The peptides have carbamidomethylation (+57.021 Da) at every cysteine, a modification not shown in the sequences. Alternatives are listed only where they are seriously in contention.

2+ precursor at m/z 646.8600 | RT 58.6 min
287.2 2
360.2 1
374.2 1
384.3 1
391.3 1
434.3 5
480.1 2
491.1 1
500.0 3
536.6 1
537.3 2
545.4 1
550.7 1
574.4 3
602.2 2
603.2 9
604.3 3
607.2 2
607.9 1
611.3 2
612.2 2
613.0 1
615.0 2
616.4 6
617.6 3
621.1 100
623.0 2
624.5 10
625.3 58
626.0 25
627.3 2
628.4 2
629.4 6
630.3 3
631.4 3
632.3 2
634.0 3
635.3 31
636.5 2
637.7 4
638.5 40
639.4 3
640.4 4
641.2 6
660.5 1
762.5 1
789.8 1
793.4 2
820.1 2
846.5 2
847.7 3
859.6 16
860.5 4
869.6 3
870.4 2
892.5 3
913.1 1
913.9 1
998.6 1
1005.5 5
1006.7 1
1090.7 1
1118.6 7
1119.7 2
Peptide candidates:
- (carb)-SFRPDFVLIR | toss-up
What each peak is: 859.6 is y(7) | 1118.6 is b(9) | 1005.5 is b(8) | 434.3 is b(3) | 860.5 is y(7)+i | 892.5 is b(7) | 1119.7 is b(9)+i | 1006.7 is b(8)+i

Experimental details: Sample organism: Mus musculus. The digesting enzyme was trypsin. Acquisition: CID on Orbitrap Fusion ETD. Low-resolution MS/MS; allow 0.5 m/z on fragment masses.